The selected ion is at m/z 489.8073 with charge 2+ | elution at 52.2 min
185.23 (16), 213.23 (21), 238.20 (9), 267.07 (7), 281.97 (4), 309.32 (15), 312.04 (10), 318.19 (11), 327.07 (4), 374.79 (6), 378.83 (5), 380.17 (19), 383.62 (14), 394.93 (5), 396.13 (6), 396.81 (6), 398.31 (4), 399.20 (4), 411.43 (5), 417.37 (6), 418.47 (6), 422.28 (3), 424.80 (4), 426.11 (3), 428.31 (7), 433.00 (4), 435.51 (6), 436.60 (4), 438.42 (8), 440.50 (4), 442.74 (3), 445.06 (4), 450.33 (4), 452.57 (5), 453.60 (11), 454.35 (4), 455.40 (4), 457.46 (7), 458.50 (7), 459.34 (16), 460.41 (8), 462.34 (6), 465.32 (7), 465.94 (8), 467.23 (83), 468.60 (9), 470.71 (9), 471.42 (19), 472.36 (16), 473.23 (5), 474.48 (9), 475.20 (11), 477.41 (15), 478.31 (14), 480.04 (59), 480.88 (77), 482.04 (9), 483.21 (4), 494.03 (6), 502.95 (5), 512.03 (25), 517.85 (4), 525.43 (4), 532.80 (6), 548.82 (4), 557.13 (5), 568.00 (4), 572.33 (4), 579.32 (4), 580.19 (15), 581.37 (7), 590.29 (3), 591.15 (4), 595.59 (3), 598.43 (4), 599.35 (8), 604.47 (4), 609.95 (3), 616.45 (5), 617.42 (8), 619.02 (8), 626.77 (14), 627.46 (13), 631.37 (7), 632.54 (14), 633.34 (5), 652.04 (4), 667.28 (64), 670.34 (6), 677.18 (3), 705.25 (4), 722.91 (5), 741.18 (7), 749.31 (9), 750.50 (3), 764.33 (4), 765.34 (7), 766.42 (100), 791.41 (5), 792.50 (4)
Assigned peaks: 238.20 -> y2, 309.32 -> y3, 380.17 -> y4, 467.23 -> y5, 580.19 -> y6, 667.28 -> y7, 766.42 -> y8, 383.62 -> y8^2, 213.23 -> b2, 312.04 -> b3, 599.35 -> b6, 670.34 -> b7, 749.31 -> y8-17, 185.23 -> a2, 480.88 -> prec-18^2, 750.50 -> y8-17 M+1
Peptide: VLVSLSAAGR[+6.0201]
Posterior probability: 99%
Chemical formula: C36[13C]6H77N13O13; Share of listed intensity explained: 44%; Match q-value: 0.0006; From protein: Annexin A4 (Anxa4, P97429); Taxon: Mus musculus

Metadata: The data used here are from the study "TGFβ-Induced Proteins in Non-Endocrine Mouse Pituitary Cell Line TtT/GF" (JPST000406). Sample organism: Mus musculus. The protease here was trypsin. The measurements were made on LTQ Orbitrap. Fragment m/z values are accurate only to about 0.5.